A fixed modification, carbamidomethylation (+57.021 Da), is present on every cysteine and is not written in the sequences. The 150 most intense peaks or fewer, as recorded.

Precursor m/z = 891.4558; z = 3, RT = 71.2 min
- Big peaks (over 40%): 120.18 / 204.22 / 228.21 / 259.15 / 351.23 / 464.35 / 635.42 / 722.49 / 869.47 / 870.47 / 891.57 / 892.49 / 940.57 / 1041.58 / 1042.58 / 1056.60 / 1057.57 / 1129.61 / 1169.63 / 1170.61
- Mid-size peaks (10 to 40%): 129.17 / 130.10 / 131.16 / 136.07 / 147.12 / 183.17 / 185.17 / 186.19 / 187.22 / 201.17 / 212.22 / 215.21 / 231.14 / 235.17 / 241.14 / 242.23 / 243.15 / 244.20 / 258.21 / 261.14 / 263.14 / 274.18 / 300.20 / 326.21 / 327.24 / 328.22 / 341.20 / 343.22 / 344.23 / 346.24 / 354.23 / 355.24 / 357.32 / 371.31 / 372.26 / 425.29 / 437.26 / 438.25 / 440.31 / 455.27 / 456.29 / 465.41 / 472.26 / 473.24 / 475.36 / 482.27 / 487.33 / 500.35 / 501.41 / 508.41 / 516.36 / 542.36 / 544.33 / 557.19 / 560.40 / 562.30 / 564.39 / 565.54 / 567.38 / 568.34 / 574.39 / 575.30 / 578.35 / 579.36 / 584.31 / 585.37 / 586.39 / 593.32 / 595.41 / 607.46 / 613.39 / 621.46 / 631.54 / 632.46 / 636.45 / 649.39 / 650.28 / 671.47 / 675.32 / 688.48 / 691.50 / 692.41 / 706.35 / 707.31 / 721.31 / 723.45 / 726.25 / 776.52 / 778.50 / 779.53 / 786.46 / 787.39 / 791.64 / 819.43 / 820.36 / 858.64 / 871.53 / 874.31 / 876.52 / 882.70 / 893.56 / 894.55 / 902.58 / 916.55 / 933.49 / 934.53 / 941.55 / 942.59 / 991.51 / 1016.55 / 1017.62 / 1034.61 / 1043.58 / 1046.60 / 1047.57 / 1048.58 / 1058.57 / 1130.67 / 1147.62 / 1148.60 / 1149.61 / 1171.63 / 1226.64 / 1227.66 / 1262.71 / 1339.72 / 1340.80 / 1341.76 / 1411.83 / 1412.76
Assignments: 147.12 = y1 +K; 204.22 = y2 +G; 351.23 = y3 +F; 464.35 = y4 +L; 578.35 = y5 +N; 635.42 = y6 +G; 722.49 = y7 +S; 869.47 = y8 +F; 940.57 = y9 +A; 1041.58 = y10 +T; 1169.63 = y11 +Q; 1226.64 = y12 +G; 1341.76 = y13 +D; 1412.76 = y14 +A; 778.50 = y22^3; 228.21 = b2 +LN; 341.20 = b3 +L; 584.31 = b5 +DK; 786.46 = b7 +SD; 933.49 = b8 +F; 1046.60 = b9 +L; 1147.62 = b10 +T; 574.39 = b10^2; 902.58 = b17^2; 129.17 = y1-H2O; 560.40 = y5-H2O; 567.38 = b5-NH3; 1129.61 = b10-H2O; 671.47 = y13^2 or b6; 120.18 = imm. F; 465.41 = y4 M+1; 636.45 = y6 M+1; 723.45 = y7 M+1; 787.39 = b7 M+1; 934.53 = b8 M+1; 941.55 = y9 M+1; 1042.58 = y10 M+1; 1047.57 = b9 M+1; 1130.67 = b10-H2O M+1; 1148.60 = b10 M+1; 1170.61 = y11 M+1; 1227.66 = y12 M+1
Suggested sequence: LNLDKSDFLTLADGQTAFSGNLFGK (confident, 99%)
PTMs: none; Formula: C120H186N30O39; Calculated mass: 2671.3493 Da; Precursor error: -1.4 ppm; From protein: CUB and zona pellucida-like domain-containing protein 1 (A0A913YRR3); Protein's organism: Exaiptasia diaphana

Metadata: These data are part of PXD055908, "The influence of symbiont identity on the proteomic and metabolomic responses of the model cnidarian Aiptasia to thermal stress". The biological material was derived from Exaiptasia diaphana. Sample conditions: material: host tissue fraction (symbionts removed). Protease for the digest: trypsin. Peptides were fragmented with HCD and the spectra were recorded on Orbitrap Fusion Lumos. Fragment m/z values are accurate only to about 0.5.